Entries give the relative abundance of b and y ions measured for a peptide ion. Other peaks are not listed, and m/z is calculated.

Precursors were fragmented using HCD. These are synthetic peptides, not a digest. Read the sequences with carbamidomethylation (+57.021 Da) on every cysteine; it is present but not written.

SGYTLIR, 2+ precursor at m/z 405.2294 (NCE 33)
(145.0608,13) = b2
(175.1190,37) = y1
(251.6710,1) = y4++
(288.2030,16) = y2
(308.1241,3) = b3
(333.2027,1) = y5++
(401.2871,34) = y3
(409.1718,1) = b4
(502.3347,100) = y4
(665.3981,30) = y5
(722.4196,26) = y6

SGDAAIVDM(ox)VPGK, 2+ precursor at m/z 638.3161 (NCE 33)
(145.0608,16) = b2
(147.1128,56) = y1
(204.1343,10) = y2
(260.0877,64) = b3
(301.1870,100) = y3
(331.1248,21) = b4
(400.2554,10) = y4
(402.1619,39) = b5
(515.2460,8) = b6
(547.2908,9) = y5
(662.3178,20) = y6
(729.3414,2) = b8
(761.3862,46) = y7
(874.4703,25) = y8
(945.5074,14) = y9
(1016.5445,3) = y10

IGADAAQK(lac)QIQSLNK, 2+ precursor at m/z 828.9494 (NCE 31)
(147.1128,25) = y1
(171.1128,52) = b2
(242.1499,45) = b3
(261.1557,100) = y2
(357.1768,75) = b4
(374.2398,14) = y3
(428.2140,36) = b5
(461.2718,96) = y4
(478.2458,11) = b9++
(499.2511,27) = b6
(534.7878,4) = b10++
(579.8275,6) = y9++
(589.3304,83) = y5
(627.3097,26) = b7
(702.4145,48) = y6
(827.4258,16) = b8
(830.4730,48) = y7
(955.4843,11) = b9
(1030.5891,65) = y8
(1068.5684,7) = b10
(1158.6477,41) = y9
(1196.6270,1) = b11
(1229.6848,52) = y10
(1300.7219,17) = y11
(1415.7489,16) = y12
(1543.8075,6) = y14

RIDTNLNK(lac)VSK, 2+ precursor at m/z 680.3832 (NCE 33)
(147.1128,28) = y1
(234.1448,85) = y2
(270.1924,3) = b2
(333.2133,26) = y3
(357.2007,2) = b6++
(385.2194,34) = b3
(486.2671,5) = b4
(514.2802,100) = b8++
(533.3293,12) = y4
(563.8144,2) = b9++
(600.3100,17) = b5
(607.3304,4) = b10++
(647.3723,7) = y5
(713.3940,22) = b6
(760.4564,3) = y6
(827.4370,66) = b7
(874.4993,2) = y7
(975.5469,16) = y8
(1027.5531,81) = b8
(1090.5739,3) = y9
(1126.6215,57) = b9
(1203.6580,3) = y10
(1213.6536,22) = b10

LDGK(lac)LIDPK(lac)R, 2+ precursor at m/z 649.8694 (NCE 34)
(175.1190,13) = y1
(229.1183,9) = b2
(286.1397,2) = b3
(375.2350,1) = y2
(414.2291,1) = b7++
(472.2878,100) = y3
(486.2558,14) = b4
(507.3031,1) = y7++
(587.3148,25) = y4
(599.3399,4) = b5
(700.3988,36) = y5
(712.4240,1) = b6
(813.4828,50) = y6
(827.4509,1) = b7
(1013.5990,3) = y7
(1070.6205,12) = y8
(1185.6473,8) = y9

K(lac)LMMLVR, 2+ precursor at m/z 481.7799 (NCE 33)
(175.1190,14) = y1
(274.1874,4) = y2
(314.2074,1) = b2
(381.7219,33) = y6++
(445.2479,12) = b3
(518.3119,35) = y4
(649.3524,1) = y5
(689.3724,1) = b5
(762.4365,100) = y6

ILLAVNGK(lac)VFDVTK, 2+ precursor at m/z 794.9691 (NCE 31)
(147.1128,44) = y1
(227.1754,100) = b2
(248.1605,24) = y2
(340.2595,40) = b3
(347.2289,18) = y3
(411.2966,11) = b4
(454.7580,2) = y7++
(462.2558,22) = y4
(510.3650,1) = b5
(609.3243,33) = y5
(681.4294,2) = b7
(681.8850,6) = y12++
(708.3926,12) = y6
(881.5455,1) = b8
(965.5302,22) = y8
(1079.5731,78) = y9
(1178.6416,25) = y10
(1249.6787,24) = y11
(1362.7627,20) = y12

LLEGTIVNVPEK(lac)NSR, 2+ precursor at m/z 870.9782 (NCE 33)
(175.1190,10) = y1
(227.1754,15) = b2
(262.1510,2) = y2
(356.2180,3) = b3
(376.1939,4) = y3
(413.2395,1) = b4
(514.2871,7) = b5
(576.3100,10) = y4
(627.3712,2) = b6
(693.3728,1) = y12++
(705.3526,2) = y5
(726.4396,1) = b7
(802.4053,100) = y6
(814.4361,5) = y14++
(840.4825,1) = b8
(901.4738,20) = y7
(939.5510,2) = b9
(1015.5167,65) = y8
(1114.5851,72) = y9
(1227.6692,26) = y10
(1328.7168,12) = y11
(1385.7383,18) = y12
(1514.7809,12) = y13

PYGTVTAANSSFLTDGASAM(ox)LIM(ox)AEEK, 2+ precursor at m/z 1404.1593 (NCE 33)
(261.1234,75) = b2
(419.1925,100) = b4
(518.2609,53) = b5
(623.2705,68) = y5

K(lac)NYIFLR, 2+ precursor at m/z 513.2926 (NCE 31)
(175.1190,46) = y1
(288.2030,20) = y2
(296.1605,1) = b4++
(315.1663,59) = b2
(435.2714,66) = y3
(478.2296,35) = b3
(548.3555,54) = y4
(591.3137,2) = b4
(711.4188,100) = y5
(738.3821,4) = b5
(825.4617,80) = y6